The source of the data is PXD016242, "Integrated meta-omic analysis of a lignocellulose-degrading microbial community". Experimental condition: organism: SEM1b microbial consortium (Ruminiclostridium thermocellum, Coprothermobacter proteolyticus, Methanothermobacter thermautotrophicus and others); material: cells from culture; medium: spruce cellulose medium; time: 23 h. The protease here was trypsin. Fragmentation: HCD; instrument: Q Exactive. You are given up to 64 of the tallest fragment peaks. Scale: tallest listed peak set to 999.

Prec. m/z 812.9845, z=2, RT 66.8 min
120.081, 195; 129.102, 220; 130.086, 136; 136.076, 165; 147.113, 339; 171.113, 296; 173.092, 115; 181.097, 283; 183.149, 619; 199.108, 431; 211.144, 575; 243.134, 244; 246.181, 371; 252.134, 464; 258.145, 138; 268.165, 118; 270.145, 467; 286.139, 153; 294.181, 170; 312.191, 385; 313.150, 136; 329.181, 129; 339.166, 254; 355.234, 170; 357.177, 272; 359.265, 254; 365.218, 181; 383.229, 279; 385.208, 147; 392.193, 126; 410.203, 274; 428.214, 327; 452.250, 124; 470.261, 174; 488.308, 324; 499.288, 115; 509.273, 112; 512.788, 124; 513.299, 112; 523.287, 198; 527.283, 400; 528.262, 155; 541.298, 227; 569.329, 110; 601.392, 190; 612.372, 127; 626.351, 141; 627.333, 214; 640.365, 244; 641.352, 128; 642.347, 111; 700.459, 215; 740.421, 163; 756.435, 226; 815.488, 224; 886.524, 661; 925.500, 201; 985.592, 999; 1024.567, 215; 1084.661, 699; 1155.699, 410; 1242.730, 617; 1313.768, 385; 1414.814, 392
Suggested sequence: LPTASAVVADVIEIVK
Confidence: 99%
Also possible: none
Chemical formula: C74H129N17O23; Explained intensity: 85%; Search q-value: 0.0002; From protein: Homoserine dehydrogenase (Cthe_1376, A3DF79); Precursor neutral mass: 1623.954 Da
Annotation: y9 at 985.59, y10 at 1084.66, y8 at 886.52, a2 at 183.15, y12 at 1242.73, b2 at 211.14, int. PTA at 270.15, int. PTA-H2O at 252.13, int. PT at 199.11, y11 at 1155.70, int. PTASAV at 527.28, y14 at 1414.81, y13 at 1313.77, b3 at 312.19, y2 at 246.18, y1 at 147.11, int. PTASA at 428.21, y4 at 488.31, int. AV at 171.11, int. PT-H2O at 181.10, b4 at 383.23, int. PTAS at 357.18, y3 at 359.27, b7 at 640.37, int. IE at 243.13, b6 at 541.30, y15 2+ at 756.44, y7 at 815.49, y1-H2O at 129.10, y6 at 700.46, b11 at 1024.57, b10 at 925.50, b6-H2O at 523.29, y5 at 601.39, b4-H2O at 365.22, b5 at 470.26, b3-H2O at 294.18, a4 at 355.23, int. VAD at 286.14, int. VVAD at 385.21, int. SAV at 258.15, y1-NH3 at 130.09, int. ASAV at 329.18, a7 at 612.37, b5-H2O at 452.25, int. TA at 173.09, a6 at 513.30